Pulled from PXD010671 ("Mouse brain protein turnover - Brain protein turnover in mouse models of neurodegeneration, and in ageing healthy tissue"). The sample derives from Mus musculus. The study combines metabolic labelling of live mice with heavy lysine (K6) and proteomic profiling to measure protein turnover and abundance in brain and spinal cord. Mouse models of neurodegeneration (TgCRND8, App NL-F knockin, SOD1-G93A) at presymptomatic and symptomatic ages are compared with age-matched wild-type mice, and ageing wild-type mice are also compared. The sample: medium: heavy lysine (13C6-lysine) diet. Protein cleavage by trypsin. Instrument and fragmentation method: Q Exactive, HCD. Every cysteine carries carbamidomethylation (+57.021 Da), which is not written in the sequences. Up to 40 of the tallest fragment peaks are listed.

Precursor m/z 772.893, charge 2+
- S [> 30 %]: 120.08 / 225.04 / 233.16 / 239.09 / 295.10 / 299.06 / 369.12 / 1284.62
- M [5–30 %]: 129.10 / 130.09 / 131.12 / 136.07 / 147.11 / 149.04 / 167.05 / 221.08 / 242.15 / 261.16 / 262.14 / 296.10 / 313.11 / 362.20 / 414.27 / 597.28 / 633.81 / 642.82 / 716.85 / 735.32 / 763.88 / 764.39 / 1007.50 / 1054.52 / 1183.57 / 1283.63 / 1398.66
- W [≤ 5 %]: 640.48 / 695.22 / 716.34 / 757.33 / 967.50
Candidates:
1. LFTESTGVLALEDK with a sodium ion in place of a proton (+21.982 Da) (unlocalised): 90%
Labelled peaks: 120.08 = immonium F, 129.10 = y1-H2O, 130.09 = y1-NH3, 147.11 = y1, 233.16 = a2, 261.16 = b2, 262.14 = y2, 362.20 = b3, 597.28 = y5, 633.81 = y12-H2O 2+, 642.82 = y12 2+, 716.34 = y13 2+, 763.88 = parent-H2O 2+, 764.39 = parent-NH3 2+, 967.50 = y9, 1054.52 = y10, 1183.57 = y11, 1283.63 = b12, 1284.62 = y12, 1398.66 = b13